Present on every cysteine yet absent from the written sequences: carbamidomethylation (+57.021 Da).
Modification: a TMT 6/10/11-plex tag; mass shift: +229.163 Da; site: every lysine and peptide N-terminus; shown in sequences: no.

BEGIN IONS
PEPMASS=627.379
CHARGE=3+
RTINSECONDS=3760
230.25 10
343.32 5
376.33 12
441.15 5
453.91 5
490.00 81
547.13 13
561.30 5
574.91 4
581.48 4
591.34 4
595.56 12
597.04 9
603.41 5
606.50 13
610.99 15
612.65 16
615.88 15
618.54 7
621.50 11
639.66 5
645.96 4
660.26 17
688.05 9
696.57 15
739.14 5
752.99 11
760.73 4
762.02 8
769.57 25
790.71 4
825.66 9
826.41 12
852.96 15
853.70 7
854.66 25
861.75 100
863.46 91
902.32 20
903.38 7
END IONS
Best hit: LYKDNQGNLK (confidence 99%)
Molecular formula: C76[13C]12H145N18[15N]3O23
Calculated mass: 1879.1136 Da
Matched intensity: 52%
Backbone bonds with an ion: 9 of 9
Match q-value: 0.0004
Protein: 17S U2 SnRNP complex component HTATSF1 (HTATSF1, O43719)
Protein positions: 172-181
Annotated peaks: 863.46 [b3], 490.00 [b4(2+)], 769.57 [y9(2+)], 902.32 [y6], 660.26 [y4], 696.57 [b8(2+)], 610.99 [b6(2+)], 547.13 [b5(2+)], 376.33 [y1], 752.99 [b9(2+)], 621.50 [precursor-H2O(3+)], 688.05 [y8(2+)], 903.38 [y6 13C], 603.41 [y3], 343.32 [b1]

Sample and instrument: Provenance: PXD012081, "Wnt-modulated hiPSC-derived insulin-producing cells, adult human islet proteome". Derived from Homo sapiens. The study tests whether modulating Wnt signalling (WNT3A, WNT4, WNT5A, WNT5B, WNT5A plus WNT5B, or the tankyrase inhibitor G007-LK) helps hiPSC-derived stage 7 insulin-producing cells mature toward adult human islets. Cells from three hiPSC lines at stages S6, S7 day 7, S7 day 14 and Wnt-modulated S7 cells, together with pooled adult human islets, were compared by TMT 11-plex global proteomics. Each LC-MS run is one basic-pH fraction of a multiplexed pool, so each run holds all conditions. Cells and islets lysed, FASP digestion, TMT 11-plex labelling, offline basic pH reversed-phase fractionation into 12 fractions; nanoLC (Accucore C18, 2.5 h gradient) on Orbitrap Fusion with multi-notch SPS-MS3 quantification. Sample details: run type: fraction series; material: hiPSC-derived pancreatic endocrine cells and adult pancreatic islets (mixed in TMT pool); extract: basic pH reversed-phase peptide fraction. Protease for the digest: trypsin. Recorded with CID fragmentation (instrument: Orbitrap Fusion). Fragments were measured at unit resolution, so match them within 0.5 m/z.